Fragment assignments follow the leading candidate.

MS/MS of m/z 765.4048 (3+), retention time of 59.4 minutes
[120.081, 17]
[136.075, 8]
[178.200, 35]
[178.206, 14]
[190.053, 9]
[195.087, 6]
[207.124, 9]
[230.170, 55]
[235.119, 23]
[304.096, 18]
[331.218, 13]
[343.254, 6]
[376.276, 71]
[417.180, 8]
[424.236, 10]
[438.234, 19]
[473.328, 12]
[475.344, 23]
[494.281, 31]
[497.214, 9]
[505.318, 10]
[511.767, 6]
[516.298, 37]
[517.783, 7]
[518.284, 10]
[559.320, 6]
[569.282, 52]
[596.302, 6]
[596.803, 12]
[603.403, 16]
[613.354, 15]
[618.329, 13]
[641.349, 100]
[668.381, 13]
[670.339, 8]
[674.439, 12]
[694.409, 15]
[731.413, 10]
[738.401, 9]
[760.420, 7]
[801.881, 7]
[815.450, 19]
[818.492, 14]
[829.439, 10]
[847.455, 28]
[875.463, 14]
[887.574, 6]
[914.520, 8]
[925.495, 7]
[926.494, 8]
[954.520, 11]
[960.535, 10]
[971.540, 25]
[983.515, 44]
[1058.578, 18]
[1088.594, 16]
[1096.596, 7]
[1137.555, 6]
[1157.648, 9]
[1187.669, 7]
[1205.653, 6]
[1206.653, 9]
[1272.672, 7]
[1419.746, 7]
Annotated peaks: y1 at 376.276 | y2 at 475.344 | y3 at 603.403 | y4 at 674.439 | y6 at 818.492 | y7 at 971.540 | y8 at 1058.578 | y9 at 1157.648 | y10 at 1272.672 | y11 at 1419.746 | b1 at 331.218 | b2 at 494.281 | b3 at 641.349 | b4 at 738.401 | b5 at 875.463 | b5^2 at 438.234 | b6^2 at 511.767 | b7 at 1137.555 | b7^2 at 569.282 | y7-NH3 at 954.520 | b12-H2O^2 at 801.881 | a3 at 613.354 | internal PH-CO at 207.124 | internal PH at 235.119 | internal PHFD at 497.214 | imm. F at 120.081 | imm. Y at 136.075 | tag ion at 230.170
Peptide: (+229.16)-TYFPHFDVSH(+15.99)GSAQVK(+229.16)
Probability: 75%
Precursor neutral mass: 2293.193 Da

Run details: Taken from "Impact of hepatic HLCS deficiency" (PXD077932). Species: Mus musculus. Conditions of this sample: run type: fraction series; material: liver; genotype: Hlcs floxed; time: 24 h fasted; tmt mix: eGFP-injected control and iCre-injected Hlcs liver knockout; fraction: 9. Peptides were produced with trypsin as the protease. Instrument and fragmentation method: Orbitrap Fusion Lumos, HCD.